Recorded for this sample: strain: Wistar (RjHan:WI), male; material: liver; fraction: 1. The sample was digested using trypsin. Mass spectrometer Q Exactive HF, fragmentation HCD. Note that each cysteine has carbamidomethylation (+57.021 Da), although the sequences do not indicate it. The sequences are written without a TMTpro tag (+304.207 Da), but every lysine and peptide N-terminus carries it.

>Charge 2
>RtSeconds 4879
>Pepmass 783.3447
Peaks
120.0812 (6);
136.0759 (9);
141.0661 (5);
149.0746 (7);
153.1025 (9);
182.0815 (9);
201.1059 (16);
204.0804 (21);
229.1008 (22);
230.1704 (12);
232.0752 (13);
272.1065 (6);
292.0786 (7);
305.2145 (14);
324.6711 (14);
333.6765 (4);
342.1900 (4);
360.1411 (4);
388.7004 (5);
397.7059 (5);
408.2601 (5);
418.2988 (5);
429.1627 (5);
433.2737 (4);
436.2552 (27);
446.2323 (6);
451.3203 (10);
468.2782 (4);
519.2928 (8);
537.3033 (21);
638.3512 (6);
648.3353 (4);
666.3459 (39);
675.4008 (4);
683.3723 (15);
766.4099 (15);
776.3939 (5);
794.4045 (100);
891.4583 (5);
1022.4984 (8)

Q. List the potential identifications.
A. {"MTEQPMMCAY": 0.99}

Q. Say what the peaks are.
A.
136.0759  imm Y
182.0815  y1
201.1059  int PM-CO
204.0804  int CA-CO
229.1008  int PM
232.0752  int CA
292.0786  int MC
305.2145  whole tag
360.1411  int PMM
408.2601  a1
436.2552  b1
519.2928  b2-H2O
537.3033  b2
638.3512  a3
648.3353  b3-H2O
666.3459  b3
766.4099  a4
776.3939  b4-H2O
794.4045  b4
891.4583  b5
1022.4984  b6

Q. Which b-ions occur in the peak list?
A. b1, b2, b3, b4, b5 and b6.

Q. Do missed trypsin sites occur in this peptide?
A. No.

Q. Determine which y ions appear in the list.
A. y1.

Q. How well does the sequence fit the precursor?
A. Theory gives m/z 783.3432; the error is then +1.9 ppm.